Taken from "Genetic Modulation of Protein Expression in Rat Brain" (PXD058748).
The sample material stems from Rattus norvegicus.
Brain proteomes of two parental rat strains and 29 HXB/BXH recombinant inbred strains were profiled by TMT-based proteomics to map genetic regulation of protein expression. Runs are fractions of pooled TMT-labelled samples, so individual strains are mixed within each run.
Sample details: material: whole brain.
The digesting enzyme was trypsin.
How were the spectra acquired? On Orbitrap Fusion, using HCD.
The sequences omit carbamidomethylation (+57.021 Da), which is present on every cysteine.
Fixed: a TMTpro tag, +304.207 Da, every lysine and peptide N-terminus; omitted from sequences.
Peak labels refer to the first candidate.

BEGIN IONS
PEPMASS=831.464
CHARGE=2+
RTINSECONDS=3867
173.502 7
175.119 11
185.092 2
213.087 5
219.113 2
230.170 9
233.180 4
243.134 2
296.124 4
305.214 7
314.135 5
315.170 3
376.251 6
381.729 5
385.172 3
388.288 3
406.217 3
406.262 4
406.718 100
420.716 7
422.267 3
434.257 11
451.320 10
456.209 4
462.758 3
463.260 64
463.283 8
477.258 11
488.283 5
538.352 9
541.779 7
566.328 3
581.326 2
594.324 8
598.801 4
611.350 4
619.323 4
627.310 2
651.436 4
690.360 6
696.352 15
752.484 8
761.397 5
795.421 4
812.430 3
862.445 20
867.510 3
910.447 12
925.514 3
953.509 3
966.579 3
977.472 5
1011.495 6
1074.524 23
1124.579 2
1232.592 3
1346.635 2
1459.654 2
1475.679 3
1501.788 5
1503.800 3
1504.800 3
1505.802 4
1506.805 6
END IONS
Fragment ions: 451.320 -> y1; 538.352 -> y2; 651.436 -> y3; 752.484 -> y4; 867.510 -> y5; 966.579 -> y6; 434.257 -> b1; 581.326 -> b2; 696.352 -> b3; 795.421 -> b4; 910.447 -> b5; 1011.495 -> b6; 1124.579 -> b7; 406.262 -> a1; 305.214 -> whole tag
Proposed peptide: EFDVDTLSK
Estimated confidence: confident
Modifications: only the fixed ones
Theoretical neutral mass: 1660.9169 Da
Bonds covered: 8 of 8
Protein: Cortactin-binding protein 2 (Cttnbp2, Q2IBD4)
Residues: 30-38
Neutral mass: 1660.913 Da
Order not shown by the fragments: none